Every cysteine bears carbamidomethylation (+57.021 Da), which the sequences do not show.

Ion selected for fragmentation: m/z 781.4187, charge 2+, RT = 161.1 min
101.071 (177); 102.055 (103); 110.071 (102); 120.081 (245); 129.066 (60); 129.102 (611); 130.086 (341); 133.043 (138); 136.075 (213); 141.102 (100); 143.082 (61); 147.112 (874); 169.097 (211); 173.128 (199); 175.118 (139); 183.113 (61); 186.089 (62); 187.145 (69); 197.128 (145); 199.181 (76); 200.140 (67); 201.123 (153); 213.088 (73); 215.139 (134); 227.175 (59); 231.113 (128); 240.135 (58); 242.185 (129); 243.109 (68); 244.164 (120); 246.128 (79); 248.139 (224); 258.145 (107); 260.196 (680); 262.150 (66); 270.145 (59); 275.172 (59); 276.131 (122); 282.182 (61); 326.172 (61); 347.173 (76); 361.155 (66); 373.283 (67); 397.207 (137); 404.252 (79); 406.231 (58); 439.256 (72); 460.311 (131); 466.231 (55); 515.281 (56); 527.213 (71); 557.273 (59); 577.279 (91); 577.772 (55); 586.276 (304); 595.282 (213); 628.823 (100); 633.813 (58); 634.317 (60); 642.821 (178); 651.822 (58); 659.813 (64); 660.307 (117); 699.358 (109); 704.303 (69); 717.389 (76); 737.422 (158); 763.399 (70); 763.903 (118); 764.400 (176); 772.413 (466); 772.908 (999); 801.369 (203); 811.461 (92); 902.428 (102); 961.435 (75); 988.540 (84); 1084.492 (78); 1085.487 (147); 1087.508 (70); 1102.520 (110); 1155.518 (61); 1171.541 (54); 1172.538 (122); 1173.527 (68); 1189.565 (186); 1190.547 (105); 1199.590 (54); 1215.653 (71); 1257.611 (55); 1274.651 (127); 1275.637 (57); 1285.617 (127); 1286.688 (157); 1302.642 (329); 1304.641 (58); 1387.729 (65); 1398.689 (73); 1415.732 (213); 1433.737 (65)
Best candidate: QFANLNREESILK (prob. 99%)
Chemical formula: C68H112N20O22 | Theoretical neutral mass: 1560.8260 Da | Mass error: -2.0 ppm | Matched intensity: 62% | Backbone bonds with an ion: 8 of 12 | Taxon: Homo sapiens | Observed mass: 1560.823 Da
Explained peaks:
precursor-17^2: 772.908
y1: 147.112
y2: 260.196
y1-18: 129.102
precursor-18^2: 772.413
y1-17: 130.086
b11: 1302.642
b10-18^2: 586.276
F immonium: 120.081
a2: 248.139
b12: 1415.732
b10^2: 595.282
int SI-28: 173.128
b10: 1189.565
b11-18^2: 642.821
a1: 101.071
y11: 1286.688
int SI: 201.123
b9-17: 1085.487
y4: 460.311
y2-18: 242.185
a11: 1274.651
b11-17: 1285.617
b10-17: 1172.538
b2: 276.131
b9: 1102.520
b12-18^2: 699.358
E immonium: 102.055
y8: 988.540
y12^2: 717.389
int IL-28: 199.181
b3: 347.173
b12-17: 1398.689
y10: 1215.653
y3: 373.283
a12: 1387.729
int AN: 186.089
int SI-18: 183.113
int IL: 227.175
b5-17: 557.273
b11^2: 651.822
b10-18: 1171.541

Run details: The sample was taken from Homo sapiens. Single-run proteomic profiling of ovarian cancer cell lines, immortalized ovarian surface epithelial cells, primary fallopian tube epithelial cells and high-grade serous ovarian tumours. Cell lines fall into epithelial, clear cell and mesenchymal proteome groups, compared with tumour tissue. The sample: material: cell line; strain: PEO4. Protease for the digest: trypsin. The method of fragmentation was HCD.